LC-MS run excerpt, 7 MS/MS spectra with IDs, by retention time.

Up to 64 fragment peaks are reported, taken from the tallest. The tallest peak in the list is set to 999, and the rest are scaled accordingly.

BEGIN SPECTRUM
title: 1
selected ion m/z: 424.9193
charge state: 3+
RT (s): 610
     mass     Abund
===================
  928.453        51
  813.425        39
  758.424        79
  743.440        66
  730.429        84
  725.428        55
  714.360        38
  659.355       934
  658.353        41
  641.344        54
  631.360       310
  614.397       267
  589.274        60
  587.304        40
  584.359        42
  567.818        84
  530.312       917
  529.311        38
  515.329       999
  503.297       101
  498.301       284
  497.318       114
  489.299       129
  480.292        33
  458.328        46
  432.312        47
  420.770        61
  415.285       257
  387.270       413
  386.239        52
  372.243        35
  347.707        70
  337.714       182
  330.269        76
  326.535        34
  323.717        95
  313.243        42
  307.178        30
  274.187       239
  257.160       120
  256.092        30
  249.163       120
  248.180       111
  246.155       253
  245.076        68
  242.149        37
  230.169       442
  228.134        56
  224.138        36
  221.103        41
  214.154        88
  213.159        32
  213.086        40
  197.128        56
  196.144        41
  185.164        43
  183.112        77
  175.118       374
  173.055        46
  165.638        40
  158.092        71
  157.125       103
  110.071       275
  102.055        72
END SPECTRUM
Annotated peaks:
515.329	y4
659.355	b4
530.312	b3
230.169	cleaved tag
387.270	y3
175.118	y1
631.360	a4
498.301	y4-17
614.397	y5
415.285	b2
274.187	y2
257.160	y2-17
497.318	y4-18
214.154	int. QI-28
730.429	a5
758.424	b5
330.269	a1
102.055	imm. E
158.092	y1-17
245.076	int. DE
743.440	y6
228.134	int. VQ
725.428	y6-18
641.344	b4-18
173.055	int. GD
185.164	int. IV-28
242.149	int. QI
213.159	int. IV
Best candidate: K[TMT6plex]GDEVQIVR, probability 98%
Mass error: -3.1 ppm
Bonds covered: 7 of 8
Source protein: 60S ribosomal protein L26-like protein (CTHT_0007360, G0RYN9)
Organism: Chaetomium thermophilum
Neutral mass: 1271.736 Da

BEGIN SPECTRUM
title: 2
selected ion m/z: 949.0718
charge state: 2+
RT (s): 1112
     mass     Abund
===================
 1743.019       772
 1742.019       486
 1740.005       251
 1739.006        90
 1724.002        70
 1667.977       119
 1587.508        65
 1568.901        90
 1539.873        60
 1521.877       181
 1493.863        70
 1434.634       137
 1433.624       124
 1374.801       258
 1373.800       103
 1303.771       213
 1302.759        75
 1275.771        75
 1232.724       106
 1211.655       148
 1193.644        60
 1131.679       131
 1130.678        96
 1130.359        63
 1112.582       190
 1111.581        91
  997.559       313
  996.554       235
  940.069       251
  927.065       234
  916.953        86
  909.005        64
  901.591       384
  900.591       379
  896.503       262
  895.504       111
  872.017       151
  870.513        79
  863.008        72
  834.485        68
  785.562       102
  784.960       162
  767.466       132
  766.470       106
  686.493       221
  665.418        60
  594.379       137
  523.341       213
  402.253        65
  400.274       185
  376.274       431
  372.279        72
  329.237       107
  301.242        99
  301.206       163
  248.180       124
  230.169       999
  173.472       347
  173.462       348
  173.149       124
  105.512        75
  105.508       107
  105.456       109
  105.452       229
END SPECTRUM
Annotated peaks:
230.169	cleaved tag
376.274	y1
901.591	b4 iso1
900.591	b4
997.559	y7 iso1
896.503	y6 iso1
1374.801	b9 iso1
996.554	y7
686.493	b2
523.341	y2
1303.771	b8 iso1
1112.582	y8 iso1
594.379	y3
767.466	y5 iso1
1131.679	b6 iso1
895.504	y6
329.237	b1
766.470	y5
1373.800	b9
785.562	b3
301.242	a1
1130.678	b6
1111.581	y8
1302.759	b8
665.418	y4
Best candidate: [TMT6plex]-VK[TMT6plex]VDTETAAFK[TMT6plex] with an M+1 precursor, probability 99%
Bonds covered: 10 of 10
Source protein: Band 7 domain-containing protein (CTHT_0019930, G0S372)
Organism: Chaetomium thermophilum
Neutral mass: 1896.129 Da (M+1 peak)

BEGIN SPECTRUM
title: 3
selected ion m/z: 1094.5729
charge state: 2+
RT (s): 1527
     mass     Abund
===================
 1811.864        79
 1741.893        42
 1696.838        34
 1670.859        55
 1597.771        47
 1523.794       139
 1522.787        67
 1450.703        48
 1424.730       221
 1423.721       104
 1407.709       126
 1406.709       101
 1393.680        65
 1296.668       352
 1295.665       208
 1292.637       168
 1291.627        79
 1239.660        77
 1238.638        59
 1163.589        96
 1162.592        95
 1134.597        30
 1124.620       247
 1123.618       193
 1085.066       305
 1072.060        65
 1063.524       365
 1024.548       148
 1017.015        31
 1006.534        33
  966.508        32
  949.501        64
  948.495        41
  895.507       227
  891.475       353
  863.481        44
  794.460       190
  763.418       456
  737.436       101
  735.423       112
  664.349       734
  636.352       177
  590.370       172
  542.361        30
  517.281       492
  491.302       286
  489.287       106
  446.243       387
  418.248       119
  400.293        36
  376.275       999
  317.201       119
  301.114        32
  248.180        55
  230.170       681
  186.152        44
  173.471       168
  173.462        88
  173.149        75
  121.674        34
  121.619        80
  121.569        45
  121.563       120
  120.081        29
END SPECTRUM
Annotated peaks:
376.275	y1
664.349	b4
230.170	cleaved tag
517.281	b3
763.418	b5
446.243	b2
1063.524	b8
891.475	b6
1296.668	y10 iso1
1085.066	parent-17^2
491.302	y2
1124.620	y8 iso1
895.507	y6
1424.730	y11 iso1
1295.665	y10
1123.618	y8
794.460	y5
636.352	a4
590.370	y3
1292.637	b10 iso1
1024.548	y7
1523.794	y12 iso1
1407.709	y11-17 iso1
418.248	a2
317.201	b1
735.423	a5
489.287	a3
1423.721	y11
737.436	y4
1406.709	y11-17
1163.589	b9 iso1
1162.592	b9
1291.627	b10
1522.787	y12
949.501	b7 iso1
1238.638	y9
863.481	a6
948.495	b7
1006.534	y7-18
301.114	int. QGD
1134.597	a9
120.081	imm. F
Best candidate: [TMT6plex]-SEAFVQGDVETGFVDK[TMT6plex] with an M+2 precursor, probability 99%
Bonds covered: 15 of 15
Source protein: Acetyl-CoA hydrolase (CTHT_0015140, G0S1X1)
Organism: Chaetomium thermophilum
Neutral mass: 2187.131 Da (M+2 peak)

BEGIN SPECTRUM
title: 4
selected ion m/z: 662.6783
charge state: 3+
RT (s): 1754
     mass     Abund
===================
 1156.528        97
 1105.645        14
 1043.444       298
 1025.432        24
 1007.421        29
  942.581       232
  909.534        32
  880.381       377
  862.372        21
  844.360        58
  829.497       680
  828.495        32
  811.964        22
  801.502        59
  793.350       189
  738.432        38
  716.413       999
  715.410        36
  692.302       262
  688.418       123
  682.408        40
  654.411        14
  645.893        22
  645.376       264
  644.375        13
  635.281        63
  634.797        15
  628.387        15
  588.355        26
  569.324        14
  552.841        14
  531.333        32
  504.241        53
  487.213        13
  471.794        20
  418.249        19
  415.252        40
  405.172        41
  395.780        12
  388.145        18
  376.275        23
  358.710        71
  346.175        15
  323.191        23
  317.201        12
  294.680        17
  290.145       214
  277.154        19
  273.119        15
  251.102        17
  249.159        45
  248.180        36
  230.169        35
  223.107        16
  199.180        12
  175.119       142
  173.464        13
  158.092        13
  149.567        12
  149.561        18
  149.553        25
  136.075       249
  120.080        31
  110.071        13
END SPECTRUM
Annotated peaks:
716.413	b6
829.497	b7
880.381	y8
1043.444	y9
645.376	b5
692.302	y6
136.075	imm. Y
942.581	b8
290.145	y2
793.350	y7
175.119	y1
688.418	a6
1156.528	y10
635.281	y5
801.502	a7
504.241	y4
249.159	int. LY-28
405.172	y3
230.169	cleaved tag
531.333	b3
588.355	b4
1025.432	y9-18
862.372	y8-18
418.249	b2
277.154	int. LY
388.145	y3-17
251.102	int. YS
223.107	int. YS-28
273.119	y2-17
1105.645	b9
487.213	y4-17
158.092	y1-17
317.201	b1
Best candidate: [TMT6plex]-STLGGAILYSTGMVDDR with an M+1 precursor, probability 99%
Bonds covered: 16 of 16
Source protein: Elongation factor 1-alpha (CTHT_0042620, G0SAK6)
Organism: Chaetomium thermophilum
Neutral mass: 1985.013 Da (M+1 peak)

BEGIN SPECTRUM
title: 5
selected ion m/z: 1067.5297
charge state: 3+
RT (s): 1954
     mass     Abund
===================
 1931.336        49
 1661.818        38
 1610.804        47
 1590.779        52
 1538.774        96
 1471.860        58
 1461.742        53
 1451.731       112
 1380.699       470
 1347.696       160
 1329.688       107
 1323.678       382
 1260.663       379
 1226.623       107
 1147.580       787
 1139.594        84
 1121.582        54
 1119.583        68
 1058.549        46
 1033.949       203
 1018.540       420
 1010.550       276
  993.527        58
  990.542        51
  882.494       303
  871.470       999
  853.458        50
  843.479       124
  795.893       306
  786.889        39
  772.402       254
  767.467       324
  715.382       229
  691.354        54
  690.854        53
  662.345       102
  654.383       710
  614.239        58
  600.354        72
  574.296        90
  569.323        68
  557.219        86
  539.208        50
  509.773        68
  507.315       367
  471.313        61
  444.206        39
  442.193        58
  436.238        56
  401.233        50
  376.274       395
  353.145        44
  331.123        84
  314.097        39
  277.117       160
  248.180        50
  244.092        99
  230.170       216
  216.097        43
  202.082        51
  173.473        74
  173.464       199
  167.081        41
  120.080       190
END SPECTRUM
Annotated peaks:
871.470	b6
1147.580	b8
654.383	y3
1380.699	y10
1018.540	b7
376.274	y1
1323.678	y9
1260.663	b9
507.315	y2
767.467	y4
882.494	y5
1010.550	y6
772.402	b5
715.382	b4
230.170	cleaved tag
120.080	imm. F
277.117	int. FE
1347.696	b10
843.479	a6
1451.731	y11
1226.623	y8
1329.688	b10-18
662.345	y9^2
244.092	int. NE
1538.774	y12
557.219	int. PSEQD
331.123	int. SNE
1139.594	y7
600.354	b3
1119.583	a8
471.313	b2
993.527	y6-17
442.193	int. PSEQ
691.354	y10^2 iso1
1121.582	y7-18
1461.742	b11
690.854	y10^2
1590.779	b12
990.542	a7
202.082	int. SN
853.458	b6-18
216.097	int. SAG
444.206	int. ELSN
1661.818	b13
Best candidate: [TMT6plex]-LQEDGVFELSNEASAGPSEQDIFMK[TMT6plex] with an M+1 precursor, probability 99%
Bonds covered: 23 of 24
Source protein: Large ribosomal subunit protein bL28m (CTHT_0000620, G0RYU6)
Organism: Chaetomium thermophilum
Neutral mass: 3199.567 Da (M+1 peak)

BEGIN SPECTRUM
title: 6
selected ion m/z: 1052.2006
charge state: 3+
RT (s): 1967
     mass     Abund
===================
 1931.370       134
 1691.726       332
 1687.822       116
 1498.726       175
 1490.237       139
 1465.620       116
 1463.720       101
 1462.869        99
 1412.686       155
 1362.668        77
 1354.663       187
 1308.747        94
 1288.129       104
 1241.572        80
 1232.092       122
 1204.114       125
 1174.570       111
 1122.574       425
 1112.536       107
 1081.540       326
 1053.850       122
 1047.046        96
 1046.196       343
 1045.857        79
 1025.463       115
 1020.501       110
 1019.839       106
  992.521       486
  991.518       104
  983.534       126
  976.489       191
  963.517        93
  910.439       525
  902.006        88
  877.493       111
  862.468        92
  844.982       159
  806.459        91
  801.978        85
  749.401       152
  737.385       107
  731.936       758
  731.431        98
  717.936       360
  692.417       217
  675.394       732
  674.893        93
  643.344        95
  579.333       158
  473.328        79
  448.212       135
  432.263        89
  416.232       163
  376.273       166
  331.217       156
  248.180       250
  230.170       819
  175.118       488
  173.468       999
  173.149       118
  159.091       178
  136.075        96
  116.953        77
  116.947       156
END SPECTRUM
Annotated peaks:
230.170	cleaved tag
731.936	b9^2
675.394	b8^2
910.439	y7
175.118	y1
992.521	b7
1122.574	b15^2
1046.196	parent-17^3
1691.726	y13
1081.540	y15^2
692.417	b4
159.091	imm. W
844.982	b11^2
579.333	b3
331.217	b1
1490.237	b21^2
448.212	y4
983.534	b13^2
1204.114	b16^2
1025.463	y8
1174.570	y17^2
877.493	b6
1288.129	y19^2
1462.869	b9
136.075	imm. Y
806.459	b5
432.263	b2
902.006	b12^2
1045.857	parent-18^3
Best candidate: [TMT6plex]-TTFLNADK[TMT6plex]IPENYYDYWISADR with an M+1 precursor, probability 99%
Bonds covered: 17 of 21
Source protein: Probable dipeptidyl-aminopeptidase B (CTHT_0021920, G0S3Y9)
Organism: Chaetomium thermophilum
Neutral mass: 3153.580 Da (M+1 peak)

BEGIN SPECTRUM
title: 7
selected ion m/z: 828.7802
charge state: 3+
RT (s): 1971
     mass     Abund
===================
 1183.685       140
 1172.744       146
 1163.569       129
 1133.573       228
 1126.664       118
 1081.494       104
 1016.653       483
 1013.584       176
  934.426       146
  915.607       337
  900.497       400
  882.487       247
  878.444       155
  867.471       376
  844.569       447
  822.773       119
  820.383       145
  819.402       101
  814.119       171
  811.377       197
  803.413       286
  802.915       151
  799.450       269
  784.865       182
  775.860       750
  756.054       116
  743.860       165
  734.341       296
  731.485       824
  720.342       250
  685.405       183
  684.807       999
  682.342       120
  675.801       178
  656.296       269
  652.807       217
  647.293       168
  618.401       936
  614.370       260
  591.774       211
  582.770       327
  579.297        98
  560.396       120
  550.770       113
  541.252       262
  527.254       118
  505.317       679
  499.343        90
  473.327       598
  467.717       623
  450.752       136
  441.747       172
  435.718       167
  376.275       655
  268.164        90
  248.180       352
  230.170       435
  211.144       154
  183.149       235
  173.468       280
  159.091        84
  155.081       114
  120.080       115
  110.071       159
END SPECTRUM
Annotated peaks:
684.807	b10^2
618.401	y3
731.485	y4
775.860	b12-18^2
505.317	y2
376.275	y1
467.717	b6^2
1016.653	y7
844.569	y5
230.170	cleaved tag
915.607	y6
582.770	b8-18^2
734.341	b11^2
656.296	b9^2
541.252	b7^2
591.774	b8^2
811.377	b13-18^2
784.865	b12^2
675.801	b10-18^2
647.293	b9-18^2
110.071	imm. H
934.426	b6
1172.744	y9
820.383	b13^2
682.342	b4
822.773	parent-17^3
120.080	imm. F
1081.494	b7
819.402	b5
Best candidate: [TMT6plex]-FM[Oxidation]ASHDFTEGVTALLIEK[TMT6plex] with an M+1 precursor, probability 99%
Bonds covered: 14 of 17
Source protein: 3-hydroxyisobutyryl-CoA hydrolase (CTHT_0061360, G0SFA5)
Organism: Chaetomium thermophilum
Neutral mass: 2483.319 Da (M+1 peak)

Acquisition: Sample from Thermochaetoides thermophila. Sample details: strain: CGMCC 3.17990; material: mycelium; medium: CCM medium; time: 3 days growth; temperature: 30, 50 and 55 °C mixed in one TMT set; fraction: 8. The peptides come from proteins digested with trypsin. Instrument = Q Exactive Plus; fragmentation = HCD.